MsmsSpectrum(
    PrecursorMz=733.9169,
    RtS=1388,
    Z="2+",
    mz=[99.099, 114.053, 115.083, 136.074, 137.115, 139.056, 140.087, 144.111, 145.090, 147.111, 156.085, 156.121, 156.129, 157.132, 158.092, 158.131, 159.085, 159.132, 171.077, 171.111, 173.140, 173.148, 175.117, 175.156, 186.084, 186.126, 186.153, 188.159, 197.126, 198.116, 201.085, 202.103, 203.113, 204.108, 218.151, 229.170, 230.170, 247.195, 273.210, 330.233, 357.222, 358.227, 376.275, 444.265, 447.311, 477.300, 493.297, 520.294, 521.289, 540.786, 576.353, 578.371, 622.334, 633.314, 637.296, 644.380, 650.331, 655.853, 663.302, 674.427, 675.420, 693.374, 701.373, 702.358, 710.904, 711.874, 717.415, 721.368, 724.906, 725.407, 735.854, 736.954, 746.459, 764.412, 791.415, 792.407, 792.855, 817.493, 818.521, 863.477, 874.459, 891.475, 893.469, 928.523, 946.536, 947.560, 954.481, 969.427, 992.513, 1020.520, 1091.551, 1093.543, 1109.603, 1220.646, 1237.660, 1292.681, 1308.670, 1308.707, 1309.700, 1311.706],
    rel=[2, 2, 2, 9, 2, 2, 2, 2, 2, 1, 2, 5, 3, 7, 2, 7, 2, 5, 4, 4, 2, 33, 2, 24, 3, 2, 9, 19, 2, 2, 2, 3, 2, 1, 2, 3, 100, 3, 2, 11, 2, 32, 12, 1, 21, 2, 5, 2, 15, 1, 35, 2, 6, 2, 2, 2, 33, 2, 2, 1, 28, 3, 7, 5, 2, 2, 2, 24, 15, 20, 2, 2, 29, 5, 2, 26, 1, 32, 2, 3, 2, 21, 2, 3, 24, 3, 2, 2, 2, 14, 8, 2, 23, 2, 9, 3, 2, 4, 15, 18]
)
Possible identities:
1. [TMT6plex]-QYEAAVEAK[TMT6plex] - confident
Elemental formula: C60[13C]8H109N13[15N]2O20 | Error: +0.7 ppm | Backbone bonds with an ion: 8 of 8 | Protein match: Prohibitin (HaLaN_11026, A0A699ZH08) | Location: 122-130 | Observed mass: 1465.819 Da | Residues the ladder does not order: none
Ions assigned:
ion	m/z
immonium Y	136.074
int. AV	171.111
int. EA	201.085
cleaved tag	230.170
a1+	330.233
b1+	358.227
y1+	376.275
y2+	447.311
a2+	493.297
b2+	521.289
y3+	576.353
a3+	622.334
b3+	650.331
y4+	675.420
a4+	693.374
b4+	721.368
parent-H2O++	724.906
parent-NH3++	725.407
y5+	746.459
a5+	764.412
b5+	792.407
y6+	817.493
a6+	863.477
b6+	891.475
y7-H2O+	928.523
y7+	946.536
a7+	992.513
b7+	1020.520
b8+	1091.551
y8+	1109.603

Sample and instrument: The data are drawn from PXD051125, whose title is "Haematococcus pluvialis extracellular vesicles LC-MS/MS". The study profiles the proteins of extracellular vesicles isolated from the culture medium of the microalga Haematococcus pluvialis at three growth stages (green vegetative motile, green nonmotile, red nonmotile cyst), grown under high light and sodium acetate stress. Two biological replicates per stage were TMT-labelled, pooled, and fractionated by HPLC before LC-MS/MS. The sample: organism: Haematococcus pluvialis; material: extracellular vesicles from culture medium; treatment: high light (350 µmol/m2/s) and sodium acetate (45 mM) stress; extract: exosome protein extraction kit, tryptic peptides; method: TMT labelling, HPLC fractionation, LC-MS/MS. The peptides result from digestion with trypsin.